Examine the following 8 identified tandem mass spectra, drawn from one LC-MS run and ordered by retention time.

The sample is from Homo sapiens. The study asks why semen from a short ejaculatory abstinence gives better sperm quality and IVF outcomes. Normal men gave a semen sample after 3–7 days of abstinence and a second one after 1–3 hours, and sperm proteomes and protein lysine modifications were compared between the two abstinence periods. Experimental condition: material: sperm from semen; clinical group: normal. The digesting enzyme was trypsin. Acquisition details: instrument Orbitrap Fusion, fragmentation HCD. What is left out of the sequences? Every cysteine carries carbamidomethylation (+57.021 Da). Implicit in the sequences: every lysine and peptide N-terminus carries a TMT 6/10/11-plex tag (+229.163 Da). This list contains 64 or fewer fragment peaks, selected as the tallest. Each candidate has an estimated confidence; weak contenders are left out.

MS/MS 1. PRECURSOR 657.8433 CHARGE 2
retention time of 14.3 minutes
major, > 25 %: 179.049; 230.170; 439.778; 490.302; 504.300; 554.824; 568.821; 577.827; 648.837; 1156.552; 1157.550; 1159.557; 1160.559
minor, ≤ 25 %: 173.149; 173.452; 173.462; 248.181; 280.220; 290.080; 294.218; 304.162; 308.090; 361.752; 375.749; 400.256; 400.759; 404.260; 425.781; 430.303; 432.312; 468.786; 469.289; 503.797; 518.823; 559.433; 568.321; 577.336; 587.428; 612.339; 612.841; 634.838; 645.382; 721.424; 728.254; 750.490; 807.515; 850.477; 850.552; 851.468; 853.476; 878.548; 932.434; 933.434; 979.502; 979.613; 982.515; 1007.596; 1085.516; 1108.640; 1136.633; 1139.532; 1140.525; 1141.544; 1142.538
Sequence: KYGAEEC
Conf.: 0.99
PTMs: only the fixed ones | Order not fixed by the main ion series: none
Annotation:
179.05,y(1)
308.09,y(2)
728.25,y(6)
587.43,b(1)
750.49,b(2)
807.52,b(3)
878.55,b(4)
439.78,b(4)^2+
1007.60,b(5)
504.30,b(5)^2+
1136.63,b(6)
568.82,b(6)^2+
290.08,y(2)-H2O
559.43,a(1)
850.55,a(4)
1108.64,a(6)
648.84,parent-H2O^2+
230.17,cleaved tag

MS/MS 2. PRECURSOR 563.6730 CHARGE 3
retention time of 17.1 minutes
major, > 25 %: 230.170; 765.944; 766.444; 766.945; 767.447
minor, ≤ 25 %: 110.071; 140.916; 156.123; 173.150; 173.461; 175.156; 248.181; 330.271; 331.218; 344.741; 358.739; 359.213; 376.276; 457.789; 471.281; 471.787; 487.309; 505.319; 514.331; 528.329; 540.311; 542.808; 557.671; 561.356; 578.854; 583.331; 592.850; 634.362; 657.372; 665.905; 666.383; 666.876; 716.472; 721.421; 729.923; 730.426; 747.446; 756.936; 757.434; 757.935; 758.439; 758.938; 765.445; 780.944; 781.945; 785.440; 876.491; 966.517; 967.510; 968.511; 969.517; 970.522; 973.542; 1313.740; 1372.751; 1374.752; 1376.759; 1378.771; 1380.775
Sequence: EKPELEEK
Conf.: 0.99
PTMs: only the fixed ones | Order not fixed by the main ion series: none
Annotation:
376.28,y(1)
505.32,y(2)
634.36,y(3)
747.45,y(4)
876.49,y(5)
973.54,y(6)
665.91,y(7)^2+
359.21,b(1)
716.47,b(2)
358.74,b(2)^2+
471.79,b(4)^2+
528.33,b(5)^2+
592.85,b(6)^2+
1313.74,b(7)
657.37,b(7)^2+
487.31,y(2)-H2O
730.43,y(4)-NH3
331.22,a(1)
557.67,parent-H2O^3+
230.17,cleaved tag

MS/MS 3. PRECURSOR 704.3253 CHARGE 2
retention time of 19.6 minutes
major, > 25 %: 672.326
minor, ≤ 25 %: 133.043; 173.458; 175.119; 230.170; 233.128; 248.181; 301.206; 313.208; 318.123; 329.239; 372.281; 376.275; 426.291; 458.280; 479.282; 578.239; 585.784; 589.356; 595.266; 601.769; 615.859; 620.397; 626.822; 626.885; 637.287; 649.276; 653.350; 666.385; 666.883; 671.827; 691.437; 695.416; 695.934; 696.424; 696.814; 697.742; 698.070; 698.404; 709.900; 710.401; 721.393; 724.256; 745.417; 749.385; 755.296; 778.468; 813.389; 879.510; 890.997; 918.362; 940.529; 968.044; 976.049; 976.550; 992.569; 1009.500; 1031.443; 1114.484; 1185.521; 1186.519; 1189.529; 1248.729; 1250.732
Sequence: M[+15.9949]LYCPYCR
Conf.: 0.90
PTMs: oxidation on M1 | Order not fixed by the main ion series: P5-C7
Annotation:
175.12,y(1)
595.27,y(4)
755.30,y(5)
918.36,y(6)
1031.44,y(7)
653.35,b(3)
813.39,b(4)
318.12,y(2)-NH3
578.24,y(4)-NH3
426.29,b(2)-CH4SO
589.36,b(3)-CH4SO
749.39,b(4)-CH4SO
1009.50,b(6)-CH4SO
672.33,parent-CH4SO^2+
133.04,Imm-C(cam)
230.17,cleaved tag

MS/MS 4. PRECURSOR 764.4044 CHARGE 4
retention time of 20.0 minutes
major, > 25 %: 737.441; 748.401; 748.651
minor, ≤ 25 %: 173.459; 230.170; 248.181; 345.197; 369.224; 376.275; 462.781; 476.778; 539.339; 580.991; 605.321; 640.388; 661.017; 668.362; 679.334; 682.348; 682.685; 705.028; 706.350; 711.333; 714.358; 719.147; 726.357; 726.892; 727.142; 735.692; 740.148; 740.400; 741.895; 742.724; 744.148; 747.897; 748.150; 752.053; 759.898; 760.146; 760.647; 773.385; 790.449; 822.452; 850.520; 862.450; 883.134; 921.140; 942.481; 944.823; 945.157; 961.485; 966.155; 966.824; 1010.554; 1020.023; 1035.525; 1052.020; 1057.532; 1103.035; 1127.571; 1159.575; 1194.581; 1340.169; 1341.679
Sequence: DSKYPCSDKM[+15.9949]ECLPTYK
Conf.: 0.90
PTMs: oxidation on M10 | Order not fixed by the main ion series: S2-Y4, P5-C6, S7-D8, K9-E11
Annotation:
376.28,y(1)
539.34,y(2)
640.39,y(3)
737.44,y(4)
369.22,y(4)^2+
850.52,y(5)
1010.55,y(6)
822.45,y(9)^2+
1052.02,y(13)^2+
345.20,b(1)
476.78,b(4)^2+
605.32,b(6)^2+
706.35,b(8)^2+
682.35,b(11)^3+
1103.04,b(12)^2+
735.69,b(12)^3+
1159.58,b(13)^2+
773.39,b(13)^3+
1340.17,b(16)^2+
790.45,y(9)-CH4SO^2+
1020.02,y(13)-CH4SO^2+
748.40,parent-CH4SO^4+
759.90,parent-H2O^4+
760.15,parent-NH3^4+
230.17,cleaved tag
682.69,b(11)^3+ iso1
748.65,parent-CH4SO^4+ iso1

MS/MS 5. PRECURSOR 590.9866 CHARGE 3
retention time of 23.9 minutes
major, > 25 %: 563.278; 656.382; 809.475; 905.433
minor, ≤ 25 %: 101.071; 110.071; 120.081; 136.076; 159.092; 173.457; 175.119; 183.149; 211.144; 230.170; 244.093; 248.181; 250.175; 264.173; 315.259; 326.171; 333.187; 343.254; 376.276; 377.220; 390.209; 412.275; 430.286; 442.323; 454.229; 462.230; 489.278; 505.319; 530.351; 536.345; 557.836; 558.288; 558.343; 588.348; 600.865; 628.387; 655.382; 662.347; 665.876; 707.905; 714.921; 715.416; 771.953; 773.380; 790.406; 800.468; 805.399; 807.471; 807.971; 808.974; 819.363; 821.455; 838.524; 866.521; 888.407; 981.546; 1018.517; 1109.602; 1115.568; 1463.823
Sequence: ISPEPLDQVTESAR
Conf.: 0.99
PTMs: only the fixed ones | Order not fixed by the main ion series: P3-E4, S12-A13
Annotation:
175.12,y(1)
333.19,y(3)
462.23,y(4)
563.28,y(5)
662.35,y(6)
790.41,y(7)
905.43,y(8)
1018.52,y(9)
1115.57,y(10)
558.29,y(10)^2+
343.25,b(1)
430.29,b(2)
656.38,b(4)
866.52,b(6)
981.55,b(7)
1109.60,b(8)
773.38,y(7)-NH3
888.41,y(8)-NH3
412.28,b(2)-H2O
315.26,a(1)
628.39,a(4)
838.52,a(6)
183.15,int PL-CO
211.14,int PL
244.09,int DQ
326.17,int PLD
454.23,int PLDQ
101.07,Imm-Q
230.17,cleaved tag

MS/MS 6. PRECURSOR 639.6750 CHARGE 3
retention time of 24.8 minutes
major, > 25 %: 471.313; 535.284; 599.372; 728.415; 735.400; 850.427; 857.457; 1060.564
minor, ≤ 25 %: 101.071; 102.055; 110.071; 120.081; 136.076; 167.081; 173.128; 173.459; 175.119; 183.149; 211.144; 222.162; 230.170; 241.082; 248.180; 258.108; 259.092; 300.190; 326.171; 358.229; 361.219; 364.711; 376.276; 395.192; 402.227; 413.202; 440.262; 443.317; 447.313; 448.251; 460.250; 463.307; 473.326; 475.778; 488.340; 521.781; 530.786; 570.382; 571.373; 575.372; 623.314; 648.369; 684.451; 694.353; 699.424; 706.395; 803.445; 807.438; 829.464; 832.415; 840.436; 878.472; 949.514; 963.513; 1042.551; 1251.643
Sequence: QIQEEPLDSLSSSVR
Conf.: 0.99
PTMs: only the fixed ones | Order not fixed by the main ion series: S13-V14
Annotation:
175.12,y(1)
361.22,y(3)
448.25,y(4)
535.28,y(5)
648.37,y(6)
735.40,y(7)
850.43,y(8)
963.51,y(9)
1060.56,y(10)
530.79,y(10)^2+
358.23,b(1)
471.31,b(2)
599.37,b(3)
728.42,b(4)
857.46,b(5)
832.42,y(8)-H2O
1042.55,y(10)-H2O
521.78,y(10)-H2O^2+
840.44,b(5)-NH3
1251.64,b(9)-H2O
443.32,a(2)
571.37,a(3)
829.46,a(5)
183.15,int PL-CO
211.14,int PL
241.08,int EE-H2O
258.11,int QE
259.09,int EE
326.17,int PLD
413.20,int PLDS
101.07,Imm-Q
102.06,Imm-E
230.17,cleaved tag

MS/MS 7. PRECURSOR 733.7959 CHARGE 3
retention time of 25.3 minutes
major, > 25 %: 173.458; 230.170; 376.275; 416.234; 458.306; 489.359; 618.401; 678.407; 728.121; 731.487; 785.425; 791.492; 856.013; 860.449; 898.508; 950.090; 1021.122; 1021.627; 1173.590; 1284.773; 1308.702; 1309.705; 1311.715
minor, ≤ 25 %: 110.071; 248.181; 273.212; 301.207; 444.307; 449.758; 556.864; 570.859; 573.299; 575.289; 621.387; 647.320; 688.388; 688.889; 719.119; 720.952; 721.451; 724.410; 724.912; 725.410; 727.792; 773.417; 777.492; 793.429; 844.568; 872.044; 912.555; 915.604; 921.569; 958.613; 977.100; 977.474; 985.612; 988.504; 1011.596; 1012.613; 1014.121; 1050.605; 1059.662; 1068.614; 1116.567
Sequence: AGVTKPQTNLLELK
Conf.: 0.99
PTMs: only the fixed ones | Order not fixed by the main ion series: T4-K5, P6-Q7
Annotation:
376.28,y(1)
489.36,y(2)
618.40,y(3)
731.49,y(4)
844.57,y(5)
958.61,y(6)
1059.66,y(7)
1284.77,y(9)
872.04,y(11)^2+
921.57,y(12)^2+
950.09,y(13)^2+
301.21,b(1)
915.60,b(5)
458.31,b(5)^2+
570.86,b(7)^2+
621.39,b(8)^2+
678.41,b(9)^2+
791.49,b(11)^2+
856.01,b(12)^2+
912.56,b(13)^2+
273.21,a(1)
727.79,parent-H2O^3+
728.12,parent-NH3^3+
230.17,cleaved tag

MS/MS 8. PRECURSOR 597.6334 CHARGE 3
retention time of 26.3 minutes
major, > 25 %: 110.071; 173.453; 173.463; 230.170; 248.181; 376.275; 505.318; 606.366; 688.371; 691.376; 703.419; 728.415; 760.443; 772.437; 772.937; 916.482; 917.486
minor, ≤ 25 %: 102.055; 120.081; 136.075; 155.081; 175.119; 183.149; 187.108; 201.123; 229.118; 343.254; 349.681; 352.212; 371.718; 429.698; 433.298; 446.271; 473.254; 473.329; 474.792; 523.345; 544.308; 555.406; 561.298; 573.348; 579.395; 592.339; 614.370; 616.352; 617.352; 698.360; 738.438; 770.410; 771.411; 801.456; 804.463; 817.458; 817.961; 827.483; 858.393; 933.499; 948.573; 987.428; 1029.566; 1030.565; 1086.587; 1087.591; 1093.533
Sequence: QWFIECHDLTGR
Conf.: 0.99
PTMs: only the fixed ones | Order not fixed by the main ion series: Q1-W2, L9-G11
Annotation:
175.12,y(1)
446.27,y(4)
561.30,y(5)
698.36,y(6)
349.68,y(6)^2+
858.39,y(7)
429.70,y(7)^2+
987.43,y(8)
544.31,b(2)
691.38,b(3)
804.46,b(4)
933.50,b(5)
1093.53,b(6)
916.48,b(5)-NH3
102.06,Imm-E
110.07,Imm-H
120.08,Imm-F
230.17,cleaved tag
917.49,b(5)-NH3 iso1
Another precursor seems to contribute: TLEDIDLGPTEK [z=3] - y(1) 376.28, y(2) 505.32, b(3) 573.35, y(3) 606.37, b(4) 688.37, y(4) 703.42, y(5) 760.44, b(5) 801.46, b(7) 1029.57, b(8) 1086.59